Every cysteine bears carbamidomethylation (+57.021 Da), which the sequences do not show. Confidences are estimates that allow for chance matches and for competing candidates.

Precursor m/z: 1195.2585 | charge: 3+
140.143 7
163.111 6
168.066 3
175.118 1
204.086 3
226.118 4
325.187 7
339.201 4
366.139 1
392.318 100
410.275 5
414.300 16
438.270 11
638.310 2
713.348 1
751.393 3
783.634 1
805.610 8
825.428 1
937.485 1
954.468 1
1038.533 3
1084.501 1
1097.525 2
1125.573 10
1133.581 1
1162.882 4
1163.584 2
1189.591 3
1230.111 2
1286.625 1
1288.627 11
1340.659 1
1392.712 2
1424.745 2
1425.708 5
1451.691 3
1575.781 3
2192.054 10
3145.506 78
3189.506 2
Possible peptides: not identified

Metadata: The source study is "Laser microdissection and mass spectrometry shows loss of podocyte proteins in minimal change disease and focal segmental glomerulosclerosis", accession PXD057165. Species sampled: Homo sapiens. The sample: material: kidney glomeruli (laser-microdissected, FFPE biopsy); clinical group: minimal change disease. The proteins underwent trypsin digestion. Instrument = Q Exactive.